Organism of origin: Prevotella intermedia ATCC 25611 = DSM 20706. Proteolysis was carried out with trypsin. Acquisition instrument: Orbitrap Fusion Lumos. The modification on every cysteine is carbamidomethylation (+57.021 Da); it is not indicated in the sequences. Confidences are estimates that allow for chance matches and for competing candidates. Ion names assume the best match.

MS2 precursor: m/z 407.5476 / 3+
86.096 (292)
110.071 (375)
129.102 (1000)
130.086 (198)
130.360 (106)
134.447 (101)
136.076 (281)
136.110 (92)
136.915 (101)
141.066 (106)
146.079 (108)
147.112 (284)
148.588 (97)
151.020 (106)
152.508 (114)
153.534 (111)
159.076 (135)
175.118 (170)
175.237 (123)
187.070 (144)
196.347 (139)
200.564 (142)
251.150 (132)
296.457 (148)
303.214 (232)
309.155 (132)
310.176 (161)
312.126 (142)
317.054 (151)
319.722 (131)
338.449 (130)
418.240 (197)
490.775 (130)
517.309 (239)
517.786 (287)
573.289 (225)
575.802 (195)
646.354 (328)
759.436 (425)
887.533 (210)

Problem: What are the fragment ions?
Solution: 147.11 y1 | 303.21 y2 | 418.24 y3 | 517.31 y4 | 646.35 y5 | 759.44 y6 | 887.53 y7 | 517.79 y8²⁺ | 187.07 b2 | 129.10 y1-H2O | 130.09 y1-NH3 | 159.08 a2 | 86.10 imm L/I

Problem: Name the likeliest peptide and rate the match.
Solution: ADM[Oxidation]KLEVDRK, probability 0.99

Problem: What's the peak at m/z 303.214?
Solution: The identity of the m/z 303.214 peak is y2: the last 2 residues (RK), charge 1+.

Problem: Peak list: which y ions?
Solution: y1, y2, y3, y4, y5, y6, y7 and y8.